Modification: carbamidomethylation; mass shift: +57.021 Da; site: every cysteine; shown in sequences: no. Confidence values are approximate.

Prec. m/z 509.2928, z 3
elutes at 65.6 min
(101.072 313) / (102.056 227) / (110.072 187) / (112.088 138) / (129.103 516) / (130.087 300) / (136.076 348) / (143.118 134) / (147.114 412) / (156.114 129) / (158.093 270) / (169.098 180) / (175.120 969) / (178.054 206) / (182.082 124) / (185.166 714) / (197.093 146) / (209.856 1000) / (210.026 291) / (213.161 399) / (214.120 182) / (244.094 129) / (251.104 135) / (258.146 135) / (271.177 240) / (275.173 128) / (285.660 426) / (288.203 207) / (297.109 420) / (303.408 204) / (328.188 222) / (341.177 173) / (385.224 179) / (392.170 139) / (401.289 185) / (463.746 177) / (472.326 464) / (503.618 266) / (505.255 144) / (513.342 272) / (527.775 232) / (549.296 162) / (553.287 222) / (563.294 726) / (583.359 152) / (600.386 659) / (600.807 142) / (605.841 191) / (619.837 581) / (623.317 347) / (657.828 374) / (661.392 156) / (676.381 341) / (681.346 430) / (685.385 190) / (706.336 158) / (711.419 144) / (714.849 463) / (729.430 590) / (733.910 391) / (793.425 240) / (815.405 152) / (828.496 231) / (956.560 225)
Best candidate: RRQEQVEQAILR
Match confidence: 0.99
Modifications: none
Molecular formula: C63H112N24O20
Monoisotopic mass: 1524.8485 Da
Precursor mass error: +5.3 ppm
Share of listed intensity explained: 46%
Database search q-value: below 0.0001
Organism: Drosophila melanogaster
Measured neutral mass: 1524.857 Da
Order taken from the database: R2-E4
Assignments:
(101.072 313) immonium Q / (102.056 227) immonium E / (110.072 187) ? / (112.088 138) immonium R-17 / (129.103 516) ? / (130.087 300) ? / (136.076 348) ? / (143.118 134) ? / (147.114 412) ? / (156.114 129) ? / (158.093 270) y1-17 / (169.098 180) ? / (175.120 969) y1 / (178.054 206) ? / (182.082 124) ? / (185.166 714) ? / (197.093 146) ? / (209.856 1000) ? / (210.026 291) ? / (213.161 399) ? / (214.120 182) ? / (244.094 129) ? / (251.104 135) ? / (258.146 135) ? / (271.177 240) y2-17 / (275.173 128) ? / (285.660 426) b4^2 / (288.203 207) y2 / (297.109 420) ? / (303.408 204) ? / (328.188 222) ? / (341.177 173) b5-17^2 / (385.224 179) ? / (392.170 139) ? / (401.289 185) y3 / (463.746 177) b7^2 / (472.326 464) y4 / (503.618 266) prec-17^3 / (505.255 144) ? / (513.342 272) ? / (527.775 232) b8^2 / (549.296 162) ? / (553.287 222) b4-17 / (563.294 726) b9^2 / (583.359 152) y5-17 / (600.386 659) y5 / (600.807 142) ? / (605.841 191) ? / (619.837 581) b10^2 / (623.317 347) ? / (657.828 374) ? / (661.392 156) ? / (676.381 341) b11^2 / (681.346 430) b5-17 / (685.385 190) y11^2 / (706.336 158) ? / (711.419 144) y6-18 / (714.849 463) ? / (729.430 590) y6 / (733.910 391) ? / (793.425 240) ? / (815.405 152) ? / (828.496 231) y7 / (956.560 225) y8

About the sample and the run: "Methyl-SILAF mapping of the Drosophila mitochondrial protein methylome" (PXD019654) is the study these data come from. The specimen is from Drosophila melanogaster. Proteolytic enzyme: trypsin. Fragmentation by HCD.